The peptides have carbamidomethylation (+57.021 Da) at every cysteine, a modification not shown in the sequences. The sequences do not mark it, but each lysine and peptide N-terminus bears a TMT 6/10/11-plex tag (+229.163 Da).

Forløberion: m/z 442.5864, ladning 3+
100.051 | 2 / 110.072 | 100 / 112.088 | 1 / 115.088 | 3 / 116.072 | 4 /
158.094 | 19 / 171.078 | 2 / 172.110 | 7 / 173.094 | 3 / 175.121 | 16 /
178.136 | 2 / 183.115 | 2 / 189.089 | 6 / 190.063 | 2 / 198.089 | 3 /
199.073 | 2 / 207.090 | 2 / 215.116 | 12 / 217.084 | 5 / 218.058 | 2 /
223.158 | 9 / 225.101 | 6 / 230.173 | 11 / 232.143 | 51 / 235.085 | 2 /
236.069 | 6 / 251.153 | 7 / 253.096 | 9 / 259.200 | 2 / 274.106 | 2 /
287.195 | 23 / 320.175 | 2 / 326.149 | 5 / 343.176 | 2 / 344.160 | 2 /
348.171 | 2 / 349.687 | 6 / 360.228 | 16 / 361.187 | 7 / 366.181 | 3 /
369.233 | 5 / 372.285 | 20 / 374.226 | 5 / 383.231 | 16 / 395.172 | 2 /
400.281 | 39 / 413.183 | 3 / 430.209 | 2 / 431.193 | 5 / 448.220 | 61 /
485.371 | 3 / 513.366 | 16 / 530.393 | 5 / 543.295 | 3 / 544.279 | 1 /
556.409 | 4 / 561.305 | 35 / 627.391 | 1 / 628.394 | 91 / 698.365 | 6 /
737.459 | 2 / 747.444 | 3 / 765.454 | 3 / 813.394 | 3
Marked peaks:
175.121: y(1)
232.143: y(2)
361.187: y(3)
448.220: y(4)
561.305: y(5)
698.365: y(6)
349.687: y(6)^2
813.394: y(7)
287.195: b(1)
400.281: b(2)
513.366: b(3)
628.394: b(4)
765.454: b(5)
383.231: b(5)^2
158.094: y(1)-NH3
215.116: y(2)-NH3
343.176: y(3)-H2O
344.160: y(3)-NH3
430.209: y(4)-H2O
431.193: y(4)-NH3
543.295: y(5)-H2O
544.279: y(5)-NH3
747.444: b(5)-H2O
374.226: b(5)-H2O^2
259.200: a(1)
372.285: a(2)
485.371: a(3)
737.459: a(5)
189.089: int. SE-CO
199.073: int. SE-H2O
217.084: int. SE
223.158: int. HL-CO
225.101: int. DH-CO
251.153: int. HL
253.096: int. DH
274.106: int. SEG
366.181: int. LDH
110.072: immonium H
112.088: immonium R-NH3
230.173: intact tag
Top candidate: GILDHLSEGR (99%)
Elemental formula: C54[13C]4H97N16[15N]O18
Precursor error: +5.4 ppm
Explained intensity: 87%
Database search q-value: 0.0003
Measured neutral mass: 1324.737 Da
Order not shown by the fragments: none

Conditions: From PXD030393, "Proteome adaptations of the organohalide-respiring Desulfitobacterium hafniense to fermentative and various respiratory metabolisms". Derived from Desulfitobacterium hafniense DCB-2. Sample conditions: strain: DCB-2; material: cells; extract: OFF-Gel peptide fraction; fraction: 05. The protease used was trypsin. Instrument: Orbitrap Fusion Lumos, HCD.